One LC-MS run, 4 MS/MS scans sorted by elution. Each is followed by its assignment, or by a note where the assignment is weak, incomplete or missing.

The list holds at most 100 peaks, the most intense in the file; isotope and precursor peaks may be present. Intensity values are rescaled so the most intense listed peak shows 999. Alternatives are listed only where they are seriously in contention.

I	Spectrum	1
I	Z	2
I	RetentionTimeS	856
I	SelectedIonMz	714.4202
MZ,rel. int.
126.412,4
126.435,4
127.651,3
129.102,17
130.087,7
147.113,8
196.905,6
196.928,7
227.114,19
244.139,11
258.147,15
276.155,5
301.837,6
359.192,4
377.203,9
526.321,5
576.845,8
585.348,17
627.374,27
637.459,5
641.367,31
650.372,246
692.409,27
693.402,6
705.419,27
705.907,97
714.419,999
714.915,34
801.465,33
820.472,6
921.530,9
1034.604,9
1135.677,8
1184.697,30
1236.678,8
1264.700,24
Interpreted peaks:
129.102,y1-H2O+
130.087,y1-NH3+
147.113,y1+
227.114,b2-NH3+
244.139,b2+
258.147,y2-H2O+
276.155,y2+
359.192,y3-H2O+
377.203,y3+
526.321,b9++
576.845,b10++
627.374,b5+
641.367,b11++
705.419,precursor-H2O++
705.907,precursor-NH3++
714.419,precursor++
714.915,precursor++ iso1
801.465,y7+
820.472,b7-NH3+
921.530,b8-NH3+
1034.604,b9-NH3+
1184.697,y10+
1264.700,b11-NH3+
Peptide matches: {"SRLNRPLTLTEK": "90%"}
Calculated mass: 1426.8256 Da
Share of listed intensity explained: 81%
Bond coverage: 5 of 11

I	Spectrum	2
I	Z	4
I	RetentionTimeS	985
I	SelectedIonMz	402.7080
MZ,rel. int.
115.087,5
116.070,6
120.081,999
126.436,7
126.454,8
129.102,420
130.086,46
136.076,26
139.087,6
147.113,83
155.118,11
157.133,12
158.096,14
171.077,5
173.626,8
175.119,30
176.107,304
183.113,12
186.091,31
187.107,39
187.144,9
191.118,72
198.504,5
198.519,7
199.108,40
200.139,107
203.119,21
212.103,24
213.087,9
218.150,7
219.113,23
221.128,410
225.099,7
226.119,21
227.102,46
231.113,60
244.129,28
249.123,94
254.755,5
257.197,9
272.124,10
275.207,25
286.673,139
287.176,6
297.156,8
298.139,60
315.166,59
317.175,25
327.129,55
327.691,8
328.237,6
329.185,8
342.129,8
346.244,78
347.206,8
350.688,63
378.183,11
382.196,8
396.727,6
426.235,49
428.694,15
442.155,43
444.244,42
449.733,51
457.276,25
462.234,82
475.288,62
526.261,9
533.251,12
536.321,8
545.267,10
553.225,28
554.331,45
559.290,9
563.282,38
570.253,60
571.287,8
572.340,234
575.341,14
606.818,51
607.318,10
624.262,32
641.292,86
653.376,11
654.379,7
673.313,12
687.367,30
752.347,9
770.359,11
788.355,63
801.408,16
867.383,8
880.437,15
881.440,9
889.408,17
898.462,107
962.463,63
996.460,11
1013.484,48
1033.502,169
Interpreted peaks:
120.081,immonium F
129.102,y1-H2O+
130.086,y1-NH3+
147.113,y1+
173.626,y3++
191.118,internal FA-CO
199.108,internal PE-CO
200.139,internal AK
212.103,internal PN
213.087,internal DP
219.113,internal FA
221.128,a2+
227.102,internal PE
231.113,b2-H2O+
244.129,internal KD
249.123,b2+
257.197,y2-H2O+
275.207,y2+
286.673,y5++
287.176,y5++ iso1
298.139,internal PEA
315.166,internal AKD
327.129,internal DPN
342.129,internal DPE
346.244,y3+
347.206,internal FAK
378.183,b3-H2O+
426.235,internal PEAK
442.155,internal DPND
449.733,y8++
457.276,y4-H2O+
462.234,internal FAKD
475.288,y4+
553.225,internal PNDPE
554.331,y5-H2O+
572.340,y5+
606.818,y11++
607.318,y11++ iso1
624.262,internal PNDPEA
687.367,y6+
801.408,y7+
898.462,y8+
996.460,y9-NH3+
1013.484,y9+
Peptide matches: {"FTFAKDPNDPEAKK": "99%"}
Calculated mass: 1606.7991 Da
Share of listed intensity explained: 73%
Bond coverage: 11 of 13

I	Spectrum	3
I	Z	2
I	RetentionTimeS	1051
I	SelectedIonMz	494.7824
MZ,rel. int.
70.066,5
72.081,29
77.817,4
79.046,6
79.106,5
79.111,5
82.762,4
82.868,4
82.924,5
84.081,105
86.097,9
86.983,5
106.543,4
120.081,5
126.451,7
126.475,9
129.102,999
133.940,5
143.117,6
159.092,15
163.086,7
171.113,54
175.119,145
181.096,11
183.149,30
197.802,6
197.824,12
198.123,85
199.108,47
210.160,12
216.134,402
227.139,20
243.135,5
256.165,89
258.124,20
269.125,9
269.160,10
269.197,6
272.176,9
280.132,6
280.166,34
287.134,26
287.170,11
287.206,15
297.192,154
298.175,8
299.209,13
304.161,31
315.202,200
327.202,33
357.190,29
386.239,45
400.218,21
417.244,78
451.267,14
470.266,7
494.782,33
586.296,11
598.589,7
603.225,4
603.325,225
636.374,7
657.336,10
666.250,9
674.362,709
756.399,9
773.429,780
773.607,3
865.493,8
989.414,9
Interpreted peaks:
72.081,immonium V
84.081,immonium K-NH3
86.097,immonium L/I
143.117,internal VA-CO
159.092,immonium W
171.113,internal VA
175.119,y1+
198.123,b2-H2O+
199.108,b2-NH3+
216.134,b2+
243.135,internal IE
258.124,internal AW
287.134,y2-NH3+
287.206,a3+
297.192,b3-H2O+
298.175,b3-NH3+
299.209,internal KVA
304.161,y2+
315.202,b3+
357.190,internal VAW
386.239,b4+
400.218,y3-NH3+
417.244,y3+
451.267,y7++
494.782,precursor++
586.296,y4-NH3+
603.325,y4+
657.336,y5-NH3+
674.362,y5+
756.399,y6-NH3+
773.429,y6+
Peptide matches: {"SKVAWIER": "99%"}
Calculated mass: 987.5502 Da
Share of listed intensity explained: 70%
Bond coverage: 7 of 7

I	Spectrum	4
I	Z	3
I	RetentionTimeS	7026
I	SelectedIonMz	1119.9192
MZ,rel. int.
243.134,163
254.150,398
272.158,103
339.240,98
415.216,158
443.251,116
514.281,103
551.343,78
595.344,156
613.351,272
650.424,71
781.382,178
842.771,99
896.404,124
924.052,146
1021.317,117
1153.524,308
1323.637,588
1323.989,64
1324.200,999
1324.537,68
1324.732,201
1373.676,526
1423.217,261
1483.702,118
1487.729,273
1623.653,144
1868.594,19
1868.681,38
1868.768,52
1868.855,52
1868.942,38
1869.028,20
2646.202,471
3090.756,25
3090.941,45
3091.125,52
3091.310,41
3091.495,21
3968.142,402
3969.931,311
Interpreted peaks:
254.150,b3-H2O+
272.158,b3+
415.216,internal ATLE
514.281,b5+
595.344,b6-H2O+
613.351,b6+
781.382,y6+
896.404,y7+
1153.524,y10+
1323.637,y23++
1623.653,y14-NH3+
Peptide matches: {"VATLEVVPVLLQLLTKQDEDAADDEYNISR": "60%", "something else": "40%"}

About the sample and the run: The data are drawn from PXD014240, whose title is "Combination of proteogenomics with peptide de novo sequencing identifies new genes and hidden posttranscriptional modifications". Species sampled: Sordaria macrospora. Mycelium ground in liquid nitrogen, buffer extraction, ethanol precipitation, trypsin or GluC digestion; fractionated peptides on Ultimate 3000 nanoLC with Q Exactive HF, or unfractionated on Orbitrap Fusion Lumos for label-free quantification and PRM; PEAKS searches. Sample conditions: strain: R19027 (wild type); genotype: wild type; genome: PRJNA391581; material: mycelium; time: 7 days; medium: BMM liquid medium; method: trypsin digestion, pH 8. Digestion: trypsin.